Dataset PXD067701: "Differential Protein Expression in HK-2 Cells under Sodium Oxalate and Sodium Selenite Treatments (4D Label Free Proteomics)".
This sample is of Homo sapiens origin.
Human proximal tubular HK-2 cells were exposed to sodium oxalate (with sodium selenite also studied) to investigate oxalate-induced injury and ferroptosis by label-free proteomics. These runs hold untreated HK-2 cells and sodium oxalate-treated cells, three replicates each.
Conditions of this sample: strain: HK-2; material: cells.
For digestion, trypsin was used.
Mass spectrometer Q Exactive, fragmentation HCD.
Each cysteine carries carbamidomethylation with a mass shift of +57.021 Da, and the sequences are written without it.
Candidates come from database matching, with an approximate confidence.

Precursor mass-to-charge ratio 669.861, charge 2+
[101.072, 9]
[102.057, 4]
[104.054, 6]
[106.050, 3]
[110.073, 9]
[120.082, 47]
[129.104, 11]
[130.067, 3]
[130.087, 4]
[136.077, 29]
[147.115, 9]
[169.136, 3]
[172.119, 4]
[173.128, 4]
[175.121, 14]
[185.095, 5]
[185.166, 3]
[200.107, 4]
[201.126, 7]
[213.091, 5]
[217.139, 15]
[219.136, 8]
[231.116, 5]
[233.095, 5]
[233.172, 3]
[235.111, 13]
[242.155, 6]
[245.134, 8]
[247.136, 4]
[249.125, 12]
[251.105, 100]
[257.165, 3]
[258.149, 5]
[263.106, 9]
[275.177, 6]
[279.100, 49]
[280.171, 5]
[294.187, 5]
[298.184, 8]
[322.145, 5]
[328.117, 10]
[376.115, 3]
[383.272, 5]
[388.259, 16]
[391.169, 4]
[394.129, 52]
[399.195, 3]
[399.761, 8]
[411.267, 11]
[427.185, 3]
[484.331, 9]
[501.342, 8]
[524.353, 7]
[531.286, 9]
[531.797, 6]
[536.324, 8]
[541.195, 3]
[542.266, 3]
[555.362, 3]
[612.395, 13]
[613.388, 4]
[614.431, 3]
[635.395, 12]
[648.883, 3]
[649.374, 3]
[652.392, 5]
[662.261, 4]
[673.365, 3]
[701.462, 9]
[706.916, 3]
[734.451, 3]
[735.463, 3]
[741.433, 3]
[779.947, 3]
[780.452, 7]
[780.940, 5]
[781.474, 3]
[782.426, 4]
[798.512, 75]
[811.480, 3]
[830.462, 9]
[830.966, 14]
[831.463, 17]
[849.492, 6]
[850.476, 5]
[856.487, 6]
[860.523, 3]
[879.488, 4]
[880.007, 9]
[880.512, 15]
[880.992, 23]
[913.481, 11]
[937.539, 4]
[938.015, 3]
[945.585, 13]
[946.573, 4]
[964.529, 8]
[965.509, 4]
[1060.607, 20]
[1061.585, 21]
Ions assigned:
m/z 147.115: y1
m/z 275.177: y2
m/z 388.259: y3
m/z 501.342: y4
m/z 614.431: y5
m/z 701.462: y6
m/z 798.512: y7
m/z 399.761: y7^2
m/z 945.585: y8
m/z 1060.607: y9
m/z 279.100: b2
m/z 394.129: b3
m/z 541.195: b4
m/z 129.104: y1-H2O
m/z 130.087: y1-NH3
m/z 257.165: y2-H2O
m/z 258.149: y2-NH3
m/z 376.115: b3-H2O
m/z 251.105: a2
m/z 173.128: int SL-CO
m/z 185.095: int PS
m/z 201.126: int SL
m/z 235.111: int DF-CO
m/z 242.155: int LQ
m/z 263.106: int DF
m/z 411.267: int PSLI
m/z 524.353: int PSLIL
m/z 101.072: immonium Q
m/z 120.082: immonium F
m/z 136.077: immonium Y
Best match: DYDFPSLILQK, very high, 99%
Mods: none
Elemental formula: C63H95N13O19
Monoisotopic mass: 1337.6867 Da
Explained intensity: 55%
Taxon: Homo sapiens
Observed mass: 1337.707 Da
Order not shown by the fragments: D1-Y2